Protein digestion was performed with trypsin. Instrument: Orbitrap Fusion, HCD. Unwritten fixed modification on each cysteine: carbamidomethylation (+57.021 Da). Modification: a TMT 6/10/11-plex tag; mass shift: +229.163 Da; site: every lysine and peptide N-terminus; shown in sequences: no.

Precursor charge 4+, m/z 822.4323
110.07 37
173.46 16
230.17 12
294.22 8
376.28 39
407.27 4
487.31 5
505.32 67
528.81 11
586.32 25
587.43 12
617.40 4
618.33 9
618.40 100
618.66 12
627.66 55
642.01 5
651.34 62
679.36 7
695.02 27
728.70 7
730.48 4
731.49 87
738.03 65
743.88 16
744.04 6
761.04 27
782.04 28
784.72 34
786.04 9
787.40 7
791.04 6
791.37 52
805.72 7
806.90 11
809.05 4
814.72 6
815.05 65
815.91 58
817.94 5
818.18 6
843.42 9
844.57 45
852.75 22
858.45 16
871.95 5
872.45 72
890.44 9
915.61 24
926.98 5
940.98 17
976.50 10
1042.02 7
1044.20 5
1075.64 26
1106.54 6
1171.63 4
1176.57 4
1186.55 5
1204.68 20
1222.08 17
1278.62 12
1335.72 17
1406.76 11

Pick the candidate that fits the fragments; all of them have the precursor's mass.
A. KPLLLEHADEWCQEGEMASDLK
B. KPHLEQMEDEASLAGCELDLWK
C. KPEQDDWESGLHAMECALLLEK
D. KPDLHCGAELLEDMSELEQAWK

The peptide is KPEQDDWESGLHAMECALLLEK (C). Series b and y, matched ions: 3 for A, 4 for B, 36 for C and 3 for D.

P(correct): 99%
Peaks accounted for: [(376.28, "y1"), (505.32, "y2"), (618.40, "y3"), (731.49, "y4"), (844.57, "y5"), (915.61, "y6"), (1075.64, "y7"), (1204.68, "y8"), (1335.72, "y9"), (1406.76, "y10"), (587.43, "b1"), (294.22, "b1^2"), (407.27, "b3^2"), (528.81, "b5^2"), (1171.63, "b6"), (586.32, "b6^2"), (679.36, "b7^2"), (743.88, "b8^2"), (787.40, "b9^2"), (815.91, "b10^2"), (872.45, "b11^2"), (940.98, "b12^2"), (627.66, "b12^3"), (976.50, "b13^2"), (651.34, "b13^3"), (1042.02, "b14^2"), (695.02, "b14^3"), (1106.54, "b15^2"), (738.03, "b15^3"), (1186.55, "b16^2"), (791.37, "b16^3"), (1222.08, "b17^2"), (815.05, "b17^3"), (1278.62, "b18^2"), (852.75, "b18^3"), (890.44, "b19^3"), (487.31, "y2-18"), (806.90, "b10-18^2"), (817.94, "precursor-18^4"), (818.18, "precursor-17^4"), (110.07, "imm H"), (230.17, "tag ion")]